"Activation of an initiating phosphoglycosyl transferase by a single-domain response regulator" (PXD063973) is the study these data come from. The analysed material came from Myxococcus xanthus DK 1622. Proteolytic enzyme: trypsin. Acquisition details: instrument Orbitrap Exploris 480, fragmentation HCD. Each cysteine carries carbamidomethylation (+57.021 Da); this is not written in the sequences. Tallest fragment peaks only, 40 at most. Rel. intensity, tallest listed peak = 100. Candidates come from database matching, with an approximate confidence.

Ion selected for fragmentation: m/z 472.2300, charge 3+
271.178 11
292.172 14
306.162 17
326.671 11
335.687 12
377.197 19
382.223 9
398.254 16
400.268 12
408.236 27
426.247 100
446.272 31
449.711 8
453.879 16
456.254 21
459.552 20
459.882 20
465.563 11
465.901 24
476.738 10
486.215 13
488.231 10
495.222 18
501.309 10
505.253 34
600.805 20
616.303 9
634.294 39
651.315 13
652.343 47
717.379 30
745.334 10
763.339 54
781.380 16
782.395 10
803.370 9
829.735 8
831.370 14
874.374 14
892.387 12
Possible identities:
1. RAPTPEEEQAMR, high, 99%
Theoretical neutral mass: 1413.6671 Da
Precursor mass error: +0.8 ppm
Backbone bonds with an ion: 7 of 11
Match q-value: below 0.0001
Protein: Bifunctional purine biosynthesis protein PurH (purH, Q1D898)
Residues: 395-406
Organism: Myxococcus xanthus
Peaks accounted for: 306.16 (y2 +MR) | 377.20 (y3 +A) | 505.25 (y4 +Q) | 634.29 (y5 +E) | 763.34 (y6 +E) | 892.39 (y7 +E) | 495.22 (y8 2+ +P) | 426.25 (b4) | 652.34 (b6 +PE) | 326.67 (b6 2+) | 781.38 (b7 +E) | 488.23 (y4-NH3) | 745.33 (y6-H2O) | 874.37 (y7-H2O) | 486.22 (y8-H2O 2+) | 408.24 (b4-H2O) | 398.25 (a4)